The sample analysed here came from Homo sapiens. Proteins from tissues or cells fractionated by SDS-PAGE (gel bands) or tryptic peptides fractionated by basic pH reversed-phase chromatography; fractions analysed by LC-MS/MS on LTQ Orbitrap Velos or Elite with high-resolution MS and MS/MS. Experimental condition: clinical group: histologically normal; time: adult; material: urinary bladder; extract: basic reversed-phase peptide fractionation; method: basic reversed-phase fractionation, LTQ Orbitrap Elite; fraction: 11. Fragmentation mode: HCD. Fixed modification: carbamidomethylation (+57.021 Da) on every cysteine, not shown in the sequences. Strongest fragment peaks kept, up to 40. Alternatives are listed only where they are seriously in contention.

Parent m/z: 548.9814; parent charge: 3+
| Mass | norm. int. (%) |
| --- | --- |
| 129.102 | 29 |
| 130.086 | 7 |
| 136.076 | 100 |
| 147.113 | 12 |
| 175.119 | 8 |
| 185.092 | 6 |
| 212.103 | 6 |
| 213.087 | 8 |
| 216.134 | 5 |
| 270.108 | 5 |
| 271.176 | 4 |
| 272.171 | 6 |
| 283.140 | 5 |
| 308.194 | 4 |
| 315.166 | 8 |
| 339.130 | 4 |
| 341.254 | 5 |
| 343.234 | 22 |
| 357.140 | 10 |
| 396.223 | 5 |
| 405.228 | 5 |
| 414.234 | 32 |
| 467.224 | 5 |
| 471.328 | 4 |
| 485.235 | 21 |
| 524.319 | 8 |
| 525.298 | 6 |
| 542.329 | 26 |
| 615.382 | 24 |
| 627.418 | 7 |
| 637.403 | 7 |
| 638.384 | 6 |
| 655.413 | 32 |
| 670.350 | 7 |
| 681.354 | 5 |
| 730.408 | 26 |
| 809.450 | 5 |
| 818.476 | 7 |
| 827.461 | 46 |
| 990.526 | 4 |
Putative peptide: KLVNSLYPDGSKPVK
Probability correct: 99%
Modifications: none; Formula: C75H125N19O22; Precursor error: -1.4 ppm; Backbone bonds with an ion: 9 of 14; Species: Homo sapiens; Observed mass: 1643.922 Da
Explained peaks:
129.102,y1-H2O
130.086,y1-NH3
136.076,imm. Y
147.113,y1
185.092,internal-PD-CO
213.087,internal-PD
216.134,internal-SK
270.108,internal-PDG
308.194,y6^2+
315.166,internal-NSL
341.254,b3
343.234,y3
357.140,internal-PDGS
405.228,y8-H2O^2+
414.234,y8^2+
471.328,y4
485.235,internal-PDGSK
524.319,b5-H2O
525.298,b5-NH3
542.329,b5
615.382,y6
627.418,a6
637.403,b6-H2O
638.384,b6-NH3
655.413,b6
730.408,y7
809.450,y8-H2O
818.476,b7
827.461,y8
990.526,y9